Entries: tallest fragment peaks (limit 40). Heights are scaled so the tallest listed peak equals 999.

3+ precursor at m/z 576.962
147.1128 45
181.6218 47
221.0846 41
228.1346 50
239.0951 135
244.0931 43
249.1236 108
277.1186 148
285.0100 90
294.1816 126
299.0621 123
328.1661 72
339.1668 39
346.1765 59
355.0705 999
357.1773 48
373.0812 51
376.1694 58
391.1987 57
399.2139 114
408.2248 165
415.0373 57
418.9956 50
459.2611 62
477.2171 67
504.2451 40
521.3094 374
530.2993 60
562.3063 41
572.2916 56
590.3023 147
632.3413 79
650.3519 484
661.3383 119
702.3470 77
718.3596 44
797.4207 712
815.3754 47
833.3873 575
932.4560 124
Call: MPFTLAGDVFELNFK, good, 95%
Elemental formula: C82H121N17O22S | Monoisotopic mass: 1727.8593 Da | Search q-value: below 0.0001
Peak assignments:
- 147.1128: y1
- 228.1346: LN internal
- 244.0931: AGD internal
- 249.1236: FT internal
- 277.1186: FE internal
- 294.1816: y2
- 328.1661: PFT-H2O internal
- 339.1668: ELN-H2O internal
- 346.1765: PFT internal
- 357.1773: ELN internal
- 376.1694: b3
- 391.1987: y3-NH3
- 399.2139: y6++
- 408.2248: y3
- 459.2611: PFTL internal
- 477.2171: b4
- 504.2451: FELN internal
- 521.3094: y4
- 530.2993: PFTLA internal
- 562.3063: a5
- 572.2916: b5-H2O
- 590.3023: b5
- 632.3413: y5-H2O
- 650.3519: y5
- 661.3383: b6
- 718.3596: b7
- 797.4207: y6
- 815.3754: b8-H2O
- 833.3873: b8
- 932.4560: b9

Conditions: Species sampled: Cricetulus griseus. Sample conditions: strain: CHO-K1GS (non-antibody producing); material: cell pellet; medium: CD FortiCHO with 4 mM L-glutamine; treatment: cycloheximide before harvest; dose: 100 µg/ml for 5 min; time: 96 h (exponential phase). The protein sample was treated with trypsin for digestion. Instrument: Orbitrap Eclipse; fragmentation: HCD.